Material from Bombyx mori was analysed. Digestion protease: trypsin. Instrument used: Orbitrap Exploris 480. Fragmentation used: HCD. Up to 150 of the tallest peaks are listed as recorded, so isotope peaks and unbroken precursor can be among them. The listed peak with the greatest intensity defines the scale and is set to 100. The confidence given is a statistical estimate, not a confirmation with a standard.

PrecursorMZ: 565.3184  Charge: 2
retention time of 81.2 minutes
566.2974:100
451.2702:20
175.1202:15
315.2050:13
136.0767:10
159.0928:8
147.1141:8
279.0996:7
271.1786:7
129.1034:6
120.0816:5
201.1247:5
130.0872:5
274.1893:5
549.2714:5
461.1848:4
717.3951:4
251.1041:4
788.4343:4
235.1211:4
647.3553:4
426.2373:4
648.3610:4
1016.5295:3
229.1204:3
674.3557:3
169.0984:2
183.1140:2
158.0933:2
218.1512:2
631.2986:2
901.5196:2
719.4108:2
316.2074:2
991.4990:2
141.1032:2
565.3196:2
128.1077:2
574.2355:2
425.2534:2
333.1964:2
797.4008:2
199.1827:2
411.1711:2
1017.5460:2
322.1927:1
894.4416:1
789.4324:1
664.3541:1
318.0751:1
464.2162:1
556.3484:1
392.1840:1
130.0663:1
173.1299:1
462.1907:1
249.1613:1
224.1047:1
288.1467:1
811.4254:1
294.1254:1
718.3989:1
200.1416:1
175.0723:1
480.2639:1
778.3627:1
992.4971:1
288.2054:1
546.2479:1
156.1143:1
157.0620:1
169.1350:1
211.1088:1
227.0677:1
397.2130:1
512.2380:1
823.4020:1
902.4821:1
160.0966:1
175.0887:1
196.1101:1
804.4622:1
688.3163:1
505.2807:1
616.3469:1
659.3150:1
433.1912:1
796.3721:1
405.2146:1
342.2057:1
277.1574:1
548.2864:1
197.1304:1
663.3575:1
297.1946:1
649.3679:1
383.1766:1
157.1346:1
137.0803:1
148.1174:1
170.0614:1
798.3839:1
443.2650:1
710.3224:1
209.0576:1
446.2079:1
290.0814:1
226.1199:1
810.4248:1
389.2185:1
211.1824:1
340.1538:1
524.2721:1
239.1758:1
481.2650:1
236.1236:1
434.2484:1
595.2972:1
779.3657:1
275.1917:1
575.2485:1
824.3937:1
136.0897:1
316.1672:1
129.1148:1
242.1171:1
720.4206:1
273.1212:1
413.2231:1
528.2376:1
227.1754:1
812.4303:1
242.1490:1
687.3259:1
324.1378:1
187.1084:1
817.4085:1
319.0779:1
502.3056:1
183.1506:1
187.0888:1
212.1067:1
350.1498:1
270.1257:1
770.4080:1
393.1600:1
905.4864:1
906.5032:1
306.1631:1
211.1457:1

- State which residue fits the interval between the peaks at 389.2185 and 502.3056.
  The spacing comes out at 113.0871. That corresponds to leucine or isoleucine (L/I), residue mass 113.0841.

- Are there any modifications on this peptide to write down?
  No, none to report.

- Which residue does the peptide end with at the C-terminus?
  Arginine, written R.

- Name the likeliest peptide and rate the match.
  LDLATNIDVR (confidence 0.99)

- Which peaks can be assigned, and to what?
  129.11 → immonium R
158.09 → y1-17
175.12 → y1
201.12 → a2
211.11 → b2-18
229.12 → b2
274.19 → y2
275.19 → y2 iso1
342.21 → b3
389.22 → y3
502.31 → y4
565.32 → precursor^2
616.35 → y5
717.40 → y6
718.40 → y6 iso1
788.43 → y7
789.43 → y7 iso1
901.52 → y8

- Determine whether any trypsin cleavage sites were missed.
  None were missed.

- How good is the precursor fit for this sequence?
  +7.4 ppm, based on a calculated m/z of 565.3142.

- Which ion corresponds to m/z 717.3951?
  Peak at m/z 717.3951, assigned y6: the last 6 residues (TNIDVR), charge 1+.